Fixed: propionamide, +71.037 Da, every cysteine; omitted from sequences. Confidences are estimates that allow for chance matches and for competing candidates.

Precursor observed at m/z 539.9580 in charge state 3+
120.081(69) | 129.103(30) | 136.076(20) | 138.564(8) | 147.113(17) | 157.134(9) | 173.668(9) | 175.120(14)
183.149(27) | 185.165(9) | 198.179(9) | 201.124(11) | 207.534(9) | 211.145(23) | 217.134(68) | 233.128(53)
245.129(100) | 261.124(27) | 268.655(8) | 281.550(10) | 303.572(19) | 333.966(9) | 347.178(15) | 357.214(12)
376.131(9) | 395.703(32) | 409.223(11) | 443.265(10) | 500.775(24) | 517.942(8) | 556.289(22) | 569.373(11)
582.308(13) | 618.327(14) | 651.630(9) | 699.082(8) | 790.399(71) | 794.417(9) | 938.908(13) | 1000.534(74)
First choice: PFLPYPLPHFAYR (99%)
Mods: none
Precursor mass error: +1.1 ppm
Matched intensity: 73%
Cleavages seen: 8 of 12
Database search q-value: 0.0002
Protein: NADH dehydrogenase [ubiquinone] 1 alpha subcomplex subunit 9, mitochondrial (NDUFA9, P34943)
Residues: 287-299
Precursor neutral mass: 1616.852 Da
Annotation: imm F at 120.08 | imm Y at 136.08 | y1+ at 175.12 | internal LP-CO at 183.15 | internal LP at 211.15 | a2+ at 217.13 | internal PY-CO at 233.13 | b2+ at 245.13 | internal PY at 261.12 | y5++ at 347.18 | y6++ at 395.70 | y3+ at 409.22 | y8++ at 500.78 | y4+ at 556.29 | y9++ at 582.31 | b5+ at 618.33 | y6+ at 790.40 | y8+ at 1000.53

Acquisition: The sample is from Bos taurus. The sample: strain: German Holstein; material: kidney cortex and medulla; medium: total mixed ration, 15% crude protein. Digestion protease: trypsin. Tandem mass spectra were obtained on Q Exactive HF.